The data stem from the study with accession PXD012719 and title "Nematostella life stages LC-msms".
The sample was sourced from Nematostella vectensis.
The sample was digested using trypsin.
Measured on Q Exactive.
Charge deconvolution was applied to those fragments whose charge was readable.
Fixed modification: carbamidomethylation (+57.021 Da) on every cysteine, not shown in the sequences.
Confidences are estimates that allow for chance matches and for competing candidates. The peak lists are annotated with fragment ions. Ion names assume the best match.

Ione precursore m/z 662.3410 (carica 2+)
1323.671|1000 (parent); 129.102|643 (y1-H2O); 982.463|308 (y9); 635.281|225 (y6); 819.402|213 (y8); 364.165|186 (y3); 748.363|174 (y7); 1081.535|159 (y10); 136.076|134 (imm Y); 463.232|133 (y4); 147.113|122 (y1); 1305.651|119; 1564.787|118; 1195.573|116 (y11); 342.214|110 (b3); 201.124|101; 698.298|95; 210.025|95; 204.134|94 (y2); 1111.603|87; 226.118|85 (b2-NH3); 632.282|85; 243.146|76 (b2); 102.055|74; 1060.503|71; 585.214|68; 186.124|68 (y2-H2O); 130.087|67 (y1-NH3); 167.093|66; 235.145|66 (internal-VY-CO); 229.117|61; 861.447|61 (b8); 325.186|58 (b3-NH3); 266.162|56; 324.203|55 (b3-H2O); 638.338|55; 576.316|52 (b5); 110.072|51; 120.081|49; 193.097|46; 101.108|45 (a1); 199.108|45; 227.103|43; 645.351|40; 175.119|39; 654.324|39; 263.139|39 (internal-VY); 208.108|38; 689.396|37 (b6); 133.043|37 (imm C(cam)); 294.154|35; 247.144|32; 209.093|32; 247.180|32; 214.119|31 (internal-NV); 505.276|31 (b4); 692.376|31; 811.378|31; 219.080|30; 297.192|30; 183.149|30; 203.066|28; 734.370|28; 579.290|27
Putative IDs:
  KNVYALGDVCGK (99%)
Precursor error: +1.6 ppm
Share of listed intensity explained: 70%
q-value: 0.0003
Protein: Glutathione reductase (NEMVEDRAFT_v1g164144, A7RYC0)
Protein's organism: Nematostella vectensis
Residues the ladder does not order: G7-D8